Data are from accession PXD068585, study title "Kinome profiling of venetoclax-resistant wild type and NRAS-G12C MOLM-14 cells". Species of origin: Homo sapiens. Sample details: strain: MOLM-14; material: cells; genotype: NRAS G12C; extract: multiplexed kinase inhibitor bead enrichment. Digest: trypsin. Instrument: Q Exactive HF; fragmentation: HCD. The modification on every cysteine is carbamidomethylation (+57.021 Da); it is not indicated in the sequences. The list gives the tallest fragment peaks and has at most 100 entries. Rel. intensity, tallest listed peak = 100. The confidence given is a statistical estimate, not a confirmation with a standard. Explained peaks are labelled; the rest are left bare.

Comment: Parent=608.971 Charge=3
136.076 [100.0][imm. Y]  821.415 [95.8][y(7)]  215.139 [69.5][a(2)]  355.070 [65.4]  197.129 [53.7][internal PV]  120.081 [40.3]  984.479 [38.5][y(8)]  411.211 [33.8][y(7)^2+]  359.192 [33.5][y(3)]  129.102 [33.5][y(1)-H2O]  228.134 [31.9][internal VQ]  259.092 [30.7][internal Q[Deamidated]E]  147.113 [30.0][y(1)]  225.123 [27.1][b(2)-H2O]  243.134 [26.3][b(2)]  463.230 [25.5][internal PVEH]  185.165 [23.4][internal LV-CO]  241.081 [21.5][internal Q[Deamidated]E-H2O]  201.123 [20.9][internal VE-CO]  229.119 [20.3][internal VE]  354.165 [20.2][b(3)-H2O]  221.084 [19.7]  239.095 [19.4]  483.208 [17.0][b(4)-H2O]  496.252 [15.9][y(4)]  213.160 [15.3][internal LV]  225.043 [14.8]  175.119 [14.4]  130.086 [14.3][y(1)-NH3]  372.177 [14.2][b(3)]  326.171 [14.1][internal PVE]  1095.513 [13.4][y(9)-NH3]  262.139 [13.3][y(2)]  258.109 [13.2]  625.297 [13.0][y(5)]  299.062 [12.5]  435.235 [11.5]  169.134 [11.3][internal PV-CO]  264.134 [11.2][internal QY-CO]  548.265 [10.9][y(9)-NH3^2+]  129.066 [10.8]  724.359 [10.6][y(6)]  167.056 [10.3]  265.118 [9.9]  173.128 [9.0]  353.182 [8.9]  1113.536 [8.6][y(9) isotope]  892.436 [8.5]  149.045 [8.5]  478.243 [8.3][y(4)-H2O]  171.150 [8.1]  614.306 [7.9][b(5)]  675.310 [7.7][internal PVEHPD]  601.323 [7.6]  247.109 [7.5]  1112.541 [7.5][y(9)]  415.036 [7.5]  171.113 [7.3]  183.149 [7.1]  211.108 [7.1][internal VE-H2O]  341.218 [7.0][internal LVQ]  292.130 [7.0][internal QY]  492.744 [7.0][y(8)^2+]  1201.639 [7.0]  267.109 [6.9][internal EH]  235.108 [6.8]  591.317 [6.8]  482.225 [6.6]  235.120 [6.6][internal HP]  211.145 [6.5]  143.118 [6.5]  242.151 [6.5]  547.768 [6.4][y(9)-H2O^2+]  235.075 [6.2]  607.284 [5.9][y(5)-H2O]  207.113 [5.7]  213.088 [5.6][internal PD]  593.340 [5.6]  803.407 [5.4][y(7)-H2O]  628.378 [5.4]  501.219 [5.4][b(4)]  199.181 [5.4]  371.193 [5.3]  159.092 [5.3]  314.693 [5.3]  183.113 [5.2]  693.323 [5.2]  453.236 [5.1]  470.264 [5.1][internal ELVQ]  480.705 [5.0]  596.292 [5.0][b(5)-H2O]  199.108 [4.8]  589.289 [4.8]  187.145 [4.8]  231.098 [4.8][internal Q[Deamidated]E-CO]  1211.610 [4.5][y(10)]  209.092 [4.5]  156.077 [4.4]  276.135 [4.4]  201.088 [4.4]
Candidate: ELQ[Deamidated]ELVQYPVEHPDK
Probability: 95%
Modifications: deamidation on Q3; Formula: C82H125N19O28; Monoisotopic mass: 1823.8941 Da; Share of listed intensity explained: 69%; Bond coverage: 13 of 14; Source protein: Transitional endoplasmic reticulum ATPase (VCP, P55072); Position in protein: 488-502